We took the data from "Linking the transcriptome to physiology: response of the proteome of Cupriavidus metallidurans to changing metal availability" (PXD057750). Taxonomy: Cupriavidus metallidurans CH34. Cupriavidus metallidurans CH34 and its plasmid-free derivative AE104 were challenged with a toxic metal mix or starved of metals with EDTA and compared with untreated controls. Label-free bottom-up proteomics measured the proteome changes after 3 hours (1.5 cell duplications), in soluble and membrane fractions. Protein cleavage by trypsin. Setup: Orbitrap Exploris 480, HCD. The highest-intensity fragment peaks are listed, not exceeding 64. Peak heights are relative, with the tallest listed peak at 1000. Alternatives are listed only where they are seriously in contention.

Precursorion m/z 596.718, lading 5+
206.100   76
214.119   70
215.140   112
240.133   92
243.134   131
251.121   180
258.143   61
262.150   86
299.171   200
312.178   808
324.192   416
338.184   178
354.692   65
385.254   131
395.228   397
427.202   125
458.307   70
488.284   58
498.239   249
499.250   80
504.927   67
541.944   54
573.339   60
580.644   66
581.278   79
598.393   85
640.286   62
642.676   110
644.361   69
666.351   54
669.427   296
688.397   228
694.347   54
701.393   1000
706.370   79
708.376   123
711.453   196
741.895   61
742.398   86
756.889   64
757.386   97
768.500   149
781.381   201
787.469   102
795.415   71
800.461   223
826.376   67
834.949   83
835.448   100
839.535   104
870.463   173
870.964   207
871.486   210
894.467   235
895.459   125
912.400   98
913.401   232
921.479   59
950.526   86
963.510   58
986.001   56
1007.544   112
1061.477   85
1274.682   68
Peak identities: 312.178 y2+ +HR | 427.202 y3+ +N[Deamidated] | 498.239 y4+ +A | 708.376 y6+ +PI | 354.692 y6++ | 795.415 y7+ +S | 395.228 b4-H2O+
Match: LGIEGIEVHGAHGYLLHQFLSPIAN[Deamidated]HR
Probability correct: 0.60
Close rivals: another sequence or form 0.40